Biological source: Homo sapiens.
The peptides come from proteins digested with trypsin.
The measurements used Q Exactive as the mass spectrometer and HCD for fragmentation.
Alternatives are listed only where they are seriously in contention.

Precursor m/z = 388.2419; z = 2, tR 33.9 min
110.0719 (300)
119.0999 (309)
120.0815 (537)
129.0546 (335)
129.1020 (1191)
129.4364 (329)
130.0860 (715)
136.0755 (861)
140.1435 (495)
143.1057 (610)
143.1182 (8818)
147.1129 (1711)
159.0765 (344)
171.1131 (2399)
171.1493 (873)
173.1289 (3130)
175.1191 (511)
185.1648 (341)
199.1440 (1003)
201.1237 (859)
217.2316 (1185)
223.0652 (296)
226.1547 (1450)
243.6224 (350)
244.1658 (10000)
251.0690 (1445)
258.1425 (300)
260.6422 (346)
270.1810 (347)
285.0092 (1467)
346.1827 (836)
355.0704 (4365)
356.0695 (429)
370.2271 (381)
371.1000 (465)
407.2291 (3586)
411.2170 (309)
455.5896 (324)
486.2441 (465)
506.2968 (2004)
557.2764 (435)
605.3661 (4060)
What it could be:
- GLVVYPK (0.99)
Chemical formula: C38H62N8O9
Backbone bonds with an ion: 5 of 6
From protein: Adenylosuccinate lyase (ADSL, P30566)
Residues: 361-367
Specificity: one end was not made by the enzyme
Fragment ions: 147.1129 [y1] | 244.1658 [y2] | 407.2291 [y3] | 506.2968 [y4] | 605.3661 [y5] | 171.1131 [b2] | 270.1810 [b3] | 129.1020 [y1-H2O] | 130.0860 [y1-NH3] | 226.1547 [y2-H2O] | 143.1182 [a2] | 171.1493 [internal-VV-CO] | 199.1440 [internal-VV] | 136.0755 [immonium Y]